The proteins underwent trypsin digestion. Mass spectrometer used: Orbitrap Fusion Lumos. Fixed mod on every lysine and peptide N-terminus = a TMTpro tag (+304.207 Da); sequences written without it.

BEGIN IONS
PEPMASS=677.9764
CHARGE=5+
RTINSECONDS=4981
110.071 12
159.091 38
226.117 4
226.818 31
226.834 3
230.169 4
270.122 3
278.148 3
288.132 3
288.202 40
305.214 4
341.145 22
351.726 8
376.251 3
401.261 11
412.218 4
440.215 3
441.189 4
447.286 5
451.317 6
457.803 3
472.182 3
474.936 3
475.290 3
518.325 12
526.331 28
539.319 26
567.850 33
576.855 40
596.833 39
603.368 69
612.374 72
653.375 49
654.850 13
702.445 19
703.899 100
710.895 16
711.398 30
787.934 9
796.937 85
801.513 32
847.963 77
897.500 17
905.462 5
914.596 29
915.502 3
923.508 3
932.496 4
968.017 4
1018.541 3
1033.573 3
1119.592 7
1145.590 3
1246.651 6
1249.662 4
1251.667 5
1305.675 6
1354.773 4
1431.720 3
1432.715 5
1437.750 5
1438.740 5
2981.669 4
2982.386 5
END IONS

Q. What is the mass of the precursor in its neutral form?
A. 3384.846 Da, where the mass equals 5 times (m/z − 1.00728).

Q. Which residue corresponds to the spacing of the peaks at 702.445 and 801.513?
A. Peak-to-peak difference 99.068; matches valine (V), residue mass 99.068.

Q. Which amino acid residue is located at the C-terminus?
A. That is arginine (R).

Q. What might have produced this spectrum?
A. AAAIAVIHTAMPAGDVWTIDQNKDLR
Probability correct: 99%

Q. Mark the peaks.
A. 110.071 imm(H); 159.091 imm(W); 226.117 internal PAG; 270.122 internal WT-H2O; 288.132 internal WT; 288.202 y2+; 305.214 cleaved tag; 341.145 internal PAGD; 376.251 b1+; 440.215 internal PAGDV; 441.189 internal HTAM; 447.286 b2+; 475.290 y5++; 518.325 b3+; 526.331 b8++; 539.319 y6++; 567.850 b9-H2O++; 576.855 b9++; 596.833 y7++; 603.368 b10-H2O++; 612.374 b10++; 653.375 y8++; 702.445 b5+; 703.899 y9++; 787.934 y10-H2O++; 796.937 y10++; 801.513 b6+; 847.963 b15++; 897.500 b16++; 914.596 b7+; 932.496 y13++; 968.017 y14++; 1354.773 b11+

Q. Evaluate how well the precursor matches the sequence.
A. -0.5 ppm, based on a calculated m/z of 677.9767.

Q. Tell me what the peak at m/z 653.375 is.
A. The ion at m/z 653.375 is y8++, corresponding to the last 8 residues (IDQNKDLR), charge 2+.